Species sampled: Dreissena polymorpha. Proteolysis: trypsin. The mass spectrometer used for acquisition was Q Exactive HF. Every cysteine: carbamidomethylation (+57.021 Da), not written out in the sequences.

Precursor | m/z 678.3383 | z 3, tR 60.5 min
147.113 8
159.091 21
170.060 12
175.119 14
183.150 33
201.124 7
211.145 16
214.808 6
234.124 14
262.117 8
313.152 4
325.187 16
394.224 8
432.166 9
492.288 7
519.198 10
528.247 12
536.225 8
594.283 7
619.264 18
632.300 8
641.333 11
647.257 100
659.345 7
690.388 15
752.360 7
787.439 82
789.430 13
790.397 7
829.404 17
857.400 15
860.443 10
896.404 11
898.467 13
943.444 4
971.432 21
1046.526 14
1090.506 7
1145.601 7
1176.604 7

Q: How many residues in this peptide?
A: Number of residues: 17.

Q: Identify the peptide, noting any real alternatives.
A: RCDSQPINFQPPTTMIK (99%)

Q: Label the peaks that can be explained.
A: 647.257 is b5 | 787.439 is y7 | 183.150 is PI-CO internal | 971.432 is b8 | 619.264 is a5 | 829.404 is a7 | 325.187 is PIN internal | 211.145 is PI internal | 857.400 is b7 | 690.388 is y6 | 234.124 is NF-CO internal | 898.467 is y8-NH3 | 528.247 is PPTTM internal | 641.333 is PPTTMI internal | 519.198 is b4 | 432.166 is b3 | 147.113 is y1 | 394.224 is y7++ | 262.117 is NF internal | 492.288 is y4 | 1176.604 is y10 | 313.152 is SQP internal | 943.444 is a8

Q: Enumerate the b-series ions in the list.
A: b3, b4, b5, b7 and b8.

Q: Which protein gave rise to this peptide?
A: VWFD domain-containing protein (DPMN_105036, A0A9D4H8U5), residues 1876 to 1892.

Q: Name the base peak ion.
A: Peak m/z 647.257 -> b5: the first 5 residues (RCDSQ), charge 1+.

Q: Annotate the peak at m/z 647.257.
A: The peak at m/z 647.257 is assigned to b5, which represents the first 5 residues (RCDSQ), charge 1+.